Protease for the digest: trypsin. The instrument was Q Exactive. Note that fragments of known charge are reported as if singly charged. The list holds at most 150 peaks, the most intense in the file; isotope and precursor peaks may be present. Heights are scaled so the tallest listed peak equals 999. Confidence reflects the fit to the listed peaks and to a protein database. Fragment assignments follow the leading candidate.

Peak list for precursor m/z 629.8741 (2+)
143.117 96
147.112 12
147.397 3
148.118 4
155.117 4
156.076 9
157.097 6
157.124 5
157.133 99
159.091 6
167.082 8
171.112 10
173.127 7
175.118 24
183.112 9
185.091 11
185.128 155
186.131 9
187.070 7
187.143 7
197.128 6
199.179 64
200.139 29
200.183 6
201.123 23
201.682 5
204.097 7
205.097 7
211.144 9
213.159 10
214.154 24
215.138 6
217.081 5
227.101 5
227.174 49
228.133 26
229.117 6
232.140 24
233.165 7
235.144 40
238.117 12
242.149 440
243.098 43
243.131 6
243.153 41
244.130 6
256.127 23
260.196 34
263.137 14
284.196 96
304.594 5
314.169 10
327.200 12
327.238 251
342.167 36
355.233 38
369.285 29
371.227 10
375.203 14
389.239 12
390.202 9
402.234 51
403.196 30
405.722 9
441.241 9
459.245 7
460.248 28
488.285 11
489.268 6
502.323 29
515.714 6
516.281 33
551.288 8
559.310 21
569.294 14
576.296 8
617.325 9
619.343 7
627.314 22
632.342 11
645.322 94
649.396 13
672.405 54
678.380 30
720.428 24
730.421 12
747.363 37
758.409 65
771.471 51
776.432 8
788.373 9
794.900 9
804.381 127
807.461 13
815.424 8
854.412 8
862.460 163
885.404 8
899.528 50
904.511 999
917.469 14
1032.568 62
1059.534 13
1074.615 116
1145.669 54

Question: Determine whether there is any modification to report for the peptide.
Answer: No, nothing to report.

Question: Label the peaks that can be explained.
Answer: 143.117 (int GI-CO), 147.112 (y1), 157.097 (int PS-CO), 157.133 (a2), 167.082 (int PS-H2O), 171.112 (int GI), 185.091 (int PS), 185.128 (b2), 186.131 (b2 isotope), 211.144 (int IP), 214.154 (a3), 238.117 (int PSA-H2O), 242.149 (b3), 243.153 (b3 isotope), 256.127 (int PSA), 260.196 (y2), 327.238 (a4), 355.233 (b4), 371.227 (y3-H2O), 389.239 (y3), 390.202 (int FLE), 403.196 (int PSAF), 502.323 (y4), 516.281 (int PSAFL), 645.322 (int PSAFLE), 649.396 (y5), 720.428 (y6), 807.461 (y7), 904.511 (y8), 1074.615 (y10)

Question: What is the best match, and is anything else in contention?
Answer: IAGIPSAFLELK
P(correct): 99%

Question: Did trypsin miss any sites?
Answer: There are none.

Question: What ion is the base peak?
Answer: That peak, m/z 904.511, is y8: the last 8 residues (PSAFLELK), charge 1+.

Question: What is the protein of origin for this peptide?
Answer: Serine/arginine repetitive matrix protein 1 (SRRM1, Q8IYB3), residues 116 to 127.